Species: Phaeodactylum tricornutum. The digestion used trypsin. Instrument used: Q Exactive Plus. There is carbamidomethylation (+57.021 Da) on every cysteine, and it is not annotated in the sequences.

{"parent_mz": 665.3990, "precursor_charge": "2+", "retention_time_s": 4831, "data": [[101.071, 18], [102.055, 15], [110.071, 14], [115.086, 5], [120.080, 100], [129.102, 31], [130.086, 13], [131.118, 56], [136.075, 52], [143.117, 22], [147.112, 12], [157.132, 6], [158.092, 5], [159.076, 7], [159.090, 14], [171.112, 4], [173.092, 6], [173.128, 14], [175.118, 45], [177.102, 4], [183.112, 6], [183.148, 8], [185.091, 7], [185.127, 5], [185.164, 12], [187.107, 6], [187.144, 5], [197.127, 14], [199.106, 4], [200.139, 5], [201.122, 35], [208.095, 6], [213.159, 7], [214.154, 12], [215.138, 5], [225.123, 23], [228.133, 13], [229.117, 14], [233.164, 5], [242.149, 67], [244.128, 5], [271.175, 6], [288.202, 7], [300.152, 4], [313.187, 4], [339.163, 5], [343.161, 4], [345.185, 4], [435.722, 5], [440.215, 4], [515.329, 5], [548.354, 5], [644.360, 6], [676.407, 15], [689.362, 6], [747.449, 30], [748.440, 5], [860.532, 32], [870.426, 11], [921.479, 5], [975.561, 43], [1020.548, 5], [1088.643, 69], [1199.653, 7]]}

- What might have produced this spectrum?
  {"LQLDLAQIFLR": 0.99}

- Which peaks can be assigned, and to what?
  Imm-Q = 101.071 | Imm-F = 120.080 | internal LA-CO = 157.132 | y1-NH3+ = 158.092 | y1+ = 175.118 | internal LA = 185.127 | internal LD-CO = 201.122 | a2+ = 214.154 | b2-NH3+ = 225.123 | internal LD = 229.117 | b2+ = 242.149 | y2-NH3+ = 271.175 | y2+ = 288.202 | internal DLA = 300.152 | internal LAQ = 313.187 | y4+ = 548.354 | y5+ = 676.407 | y6+ = 747.449 | y7+ = 860.532 | y8+ = 975.561 | y9+ = 1088.643

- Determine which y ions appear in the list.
  y1, y2, y4, y5, y6, y7, y8 and y9.

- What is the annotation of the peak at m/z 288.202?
  Identity of m/z 288.202: y2+ - the last 2 residues (LR), charge 1+.

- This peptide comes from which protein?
  Tetratricopeptide SHNi-TPR domain-containing protein (PTTT1_LOCUS4168, A0A8J9SYD2), residues 200 to 210.